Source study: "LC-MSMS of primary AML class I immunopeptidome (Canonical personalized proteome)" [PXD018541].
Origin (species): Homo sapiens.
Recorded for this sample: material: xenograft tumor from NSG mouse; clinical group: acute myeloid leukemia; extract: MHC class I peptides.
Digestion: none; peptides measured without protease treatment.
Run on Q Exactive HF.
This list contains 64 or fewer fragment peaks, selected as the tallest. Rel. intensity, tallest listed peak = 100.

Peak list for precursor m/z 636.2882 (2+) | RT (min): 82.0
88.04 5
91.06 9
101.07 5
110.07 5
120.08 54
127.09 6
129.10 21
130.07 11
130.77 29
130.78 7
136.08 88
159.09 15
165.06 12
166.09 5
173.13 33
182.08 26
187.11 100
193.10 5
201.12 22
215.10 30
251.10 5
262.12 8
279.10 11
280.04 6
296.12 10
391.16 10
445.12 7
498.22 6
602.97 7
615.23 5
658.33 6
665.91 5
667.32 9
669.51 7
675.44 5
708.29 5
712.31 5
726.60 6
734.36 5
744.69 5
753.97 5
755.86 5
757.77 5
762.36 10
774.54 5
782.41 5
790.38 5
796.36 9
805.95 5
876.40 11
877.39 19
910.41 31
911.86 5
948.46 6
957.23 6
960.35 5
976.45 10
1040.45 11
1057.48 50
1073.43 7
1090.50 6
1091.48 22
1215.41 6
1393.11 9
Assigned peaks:
a1+: 88.04
imm(F): 120.08
imm(Y): 136.08
imm(W): 159.09
y1+: 182.08
a2+: 187.11
b2+: 215.10
FN internal: 262.12
y2-NH3+: 279.10
y2+: 296.12
FNE internal: 391.16
y5+: 667.32
b7+: 790.38
y6+: 796.36
y7+: 910.41
a8+: 948.46
b8+: 976.45
y8-NH3+: 1040.45
y8+: 1057.48
b9+: 1090.50
Rank 1: DVFNEKGWNY
Est. probability: 99%
Mods: none; Chemical formula: C59H78N14O18; Calculated mass: 1270.5619 Da; Intensity explained: 57%; Species: Homo sapiens; Precursor neutral mass: 1270.562 Da